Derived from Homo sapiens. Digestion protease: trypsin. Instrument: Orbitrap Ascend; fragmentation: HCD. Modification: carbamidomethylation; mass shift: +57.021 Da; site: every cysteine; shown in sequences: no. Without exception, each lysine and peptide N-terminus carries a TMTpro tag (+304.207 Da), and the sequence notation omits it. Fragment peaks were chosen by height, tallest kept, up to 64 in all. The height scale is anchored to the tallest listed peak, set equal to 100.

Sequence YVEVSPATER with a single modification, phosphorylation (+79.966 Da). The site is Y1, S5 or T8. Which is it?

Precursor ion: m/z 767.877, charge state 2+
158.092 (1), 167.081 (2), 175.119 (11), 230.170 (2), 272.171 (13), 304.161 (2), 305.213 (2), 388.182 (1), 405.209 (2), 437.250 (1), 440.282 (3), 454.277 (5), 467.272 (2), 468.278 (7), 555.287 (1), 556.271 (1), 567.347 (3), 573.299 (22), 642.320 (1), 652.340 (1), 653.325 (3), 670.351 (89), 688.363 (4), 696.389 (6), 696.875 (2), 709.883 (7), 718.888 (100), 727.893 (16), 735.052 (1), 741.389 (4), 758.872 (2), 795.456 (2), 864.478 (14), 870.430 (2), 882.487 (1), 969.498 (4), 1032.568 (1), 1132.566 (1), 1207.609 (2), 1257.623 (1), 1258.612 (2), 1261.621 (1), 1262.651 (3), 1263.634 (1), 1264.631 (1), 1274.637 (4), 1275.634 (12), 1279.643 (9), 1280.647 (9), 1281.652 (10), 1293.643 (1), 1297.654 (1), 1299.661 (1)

The modification is assigned to S5: YVEVS(ph)PATER. A fit to y3 at 405.209 and y5 at 573.299 is obtained with S5 and not with T8. With the modification on S5 there is a fit to b1 at 468.278, b2 at 567.347 and b3 at 696.389; with it on Y1 there is not.

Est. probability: 99%
Matched peaks:
158.09	y1-NH3
175.12	y1
304.16	y2
305.21	whole tag
388.18	y3-NH3
405.21	y3
440.28	a1
468.28	b1
555.29	y5-H2O
556.27	y5-NH3
567.35	b2
573.30	y5
642.32	y6-H3PO4
696.39	b3
718.89	precursor-H3PO4++
741.39	y7-H3PO4
758.87	precursor-H2O++
795.46	b4
864.48	b5-H3PO4
870.43	y8-H3PO4
969.50	y9-H3PO4
1032.57	b7-H3PO4
1262.65	b9-H3PO4